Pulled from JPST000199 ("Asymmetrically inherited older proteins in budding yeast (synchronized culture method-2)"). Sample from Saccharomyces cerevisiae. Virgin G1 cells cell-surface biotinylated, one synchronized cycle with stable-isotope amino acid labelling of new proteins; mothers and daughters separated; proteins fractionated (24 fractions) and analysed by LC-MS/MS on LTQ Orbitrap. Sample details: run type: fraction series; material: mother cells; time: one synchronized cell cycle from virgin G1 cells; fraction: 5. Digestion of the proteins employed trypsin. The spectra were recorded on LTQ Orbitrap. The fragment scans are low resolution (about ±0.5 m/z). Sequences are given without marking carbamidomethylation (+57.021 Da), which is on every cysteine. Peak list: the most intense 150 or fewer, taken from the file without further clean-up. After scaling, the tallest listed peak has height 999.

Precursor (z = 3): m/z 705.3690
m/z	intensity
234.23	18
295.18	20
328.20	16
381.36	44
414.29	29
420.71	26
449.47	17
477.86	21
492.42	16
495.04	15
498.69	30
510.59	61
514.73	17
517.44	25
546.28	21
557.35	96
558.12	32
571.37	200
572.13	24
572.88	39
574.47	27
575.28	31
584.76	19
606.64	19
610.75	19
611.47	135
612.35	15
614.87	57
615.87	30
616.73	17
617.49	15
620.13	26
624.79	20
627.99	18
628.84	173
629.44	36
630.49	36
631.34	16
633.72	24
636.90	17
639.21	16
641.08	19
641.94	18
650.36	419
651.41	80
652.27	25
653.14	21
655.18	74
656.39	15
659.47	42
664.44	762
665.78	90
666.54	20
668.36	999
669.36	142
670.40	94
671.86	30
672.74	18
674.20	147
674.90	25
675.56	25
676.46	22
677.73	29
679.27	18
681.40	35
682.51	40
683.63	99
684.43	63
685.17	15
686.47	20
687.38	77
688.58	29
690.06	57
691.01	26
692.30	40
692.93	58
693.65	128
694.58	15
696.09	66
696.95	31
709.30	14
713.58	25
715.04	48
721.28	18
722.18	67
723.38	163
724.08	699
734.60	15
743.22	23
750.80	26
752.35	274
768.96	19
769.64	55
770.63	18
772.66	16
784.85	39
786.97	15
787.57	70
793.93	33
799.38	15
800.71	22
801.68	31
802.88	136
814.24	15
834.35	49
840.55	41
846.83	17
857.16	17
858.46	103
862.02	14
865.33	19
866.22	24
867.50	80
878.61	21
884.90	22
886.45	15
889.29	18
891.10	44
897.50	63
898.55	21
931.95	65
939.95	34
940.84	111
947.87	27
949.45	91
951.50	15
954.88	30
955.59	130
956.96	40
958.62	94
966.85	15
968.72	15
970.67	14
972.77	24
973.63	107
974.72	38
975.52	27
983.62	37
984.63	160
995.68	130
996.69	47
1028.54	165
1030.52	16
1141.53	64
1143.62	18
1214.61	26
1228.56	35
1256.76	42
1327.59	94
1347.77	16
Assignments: y6 674.20, y7 787.57, y8 858.46, y9 973.63, y17^2 958.62, b5 546.28, b6 659.47, b8 897.50, b9 1028.54, b10 1141.53, b10^2 571.37, b11 1256.76, b11^2 628.84, b12 1327.59, b12^2 664.44, y17-H2O^2 949.45, b8 13C 898.55, y9 13C 974.72
Candidate peptides: {"VVEFAITHMIDALGTEFSK(+6.02)": "almost certain"}
Chemical formula: C90[13C]6H150N22O29S
Theoretical neutral mass: 2113.0861 Da
Error: -0.4 ppm
Explained intensity: 24%
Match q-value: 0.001
Species: Saccharomyces cerevisiae
Observed mass: 2113.085 Da
Stretches of unproven order: E3-A5, T7-H8, G14-K19